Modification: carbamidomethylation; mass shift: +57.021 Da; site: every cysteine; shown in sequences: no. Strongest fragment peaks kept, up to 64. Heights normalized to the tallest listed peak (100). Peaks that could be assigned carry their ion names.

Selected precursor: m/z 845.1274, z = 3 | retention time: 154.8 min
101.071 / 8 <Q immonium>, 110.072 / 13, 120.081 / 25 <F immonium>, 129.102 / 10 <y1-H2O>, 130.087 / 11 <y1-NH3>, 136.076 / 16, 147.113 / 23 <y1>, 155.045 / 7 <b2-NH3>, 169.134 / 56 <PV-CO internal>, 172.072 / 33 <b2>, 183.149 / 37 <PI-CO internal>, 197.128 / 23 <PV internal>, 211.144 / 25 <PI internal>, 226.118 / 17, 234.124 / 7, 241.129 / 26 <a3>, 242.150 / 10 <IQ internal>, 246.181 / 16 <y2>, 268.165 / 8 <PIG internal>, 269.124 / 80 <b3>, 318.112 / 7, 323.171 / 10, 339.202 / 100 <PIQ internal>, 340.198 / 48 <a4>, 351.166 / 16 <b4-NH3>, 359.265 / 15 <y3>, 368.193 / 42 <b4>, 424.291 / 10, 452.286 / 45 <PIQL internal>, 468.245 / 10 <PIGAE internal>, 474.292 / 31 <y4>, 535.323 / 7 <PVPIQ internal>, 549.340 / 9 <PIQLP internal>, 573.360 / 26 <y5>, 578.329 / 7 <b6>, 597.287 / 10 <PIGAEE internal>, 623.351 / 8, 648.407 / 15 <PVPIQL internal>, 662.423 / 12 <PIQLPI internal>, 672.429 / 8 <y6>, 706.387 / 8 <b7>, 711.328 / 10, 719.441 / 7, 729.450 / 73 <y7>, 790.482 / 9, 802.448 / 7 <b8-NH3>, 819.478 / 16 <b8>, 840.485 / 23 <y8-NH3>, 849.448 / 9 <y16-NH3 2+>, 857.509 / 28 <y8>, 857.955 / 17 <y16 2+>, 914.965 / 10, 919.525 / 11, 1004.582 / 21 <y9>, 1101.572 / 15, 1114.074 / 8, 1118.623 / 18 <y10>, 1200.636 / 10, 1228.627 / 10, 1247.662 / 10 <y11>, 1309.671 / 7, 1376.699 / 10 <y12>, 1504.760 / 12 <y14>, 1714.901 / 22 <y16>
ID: GNPVPIQLPIGAEENFQGVVDLVK
How sure: 0.99
Chemical formula: C115H185N29O35; Precursor mass error: +0.6 ppm; Precursor neutral mass: 2532.360 Da

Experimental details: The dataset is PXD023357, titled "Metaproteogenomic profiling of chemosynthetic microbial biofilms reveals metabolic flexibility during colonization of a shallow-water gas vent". Sample conditions: organism: microbial mat metagenome (Epsilon- and Gammaproteobacteria); material: filamentous microbial biofilm; setting: shallow-water marine gas vent, about 3 m depth; extract: total protein, Laemmli buffer and urea, in-gel trypsin digest; method: label-free nanoLC-MS/MS, C18, Q Exactive HF, data-dependent acquisition. Digestion: trypsin.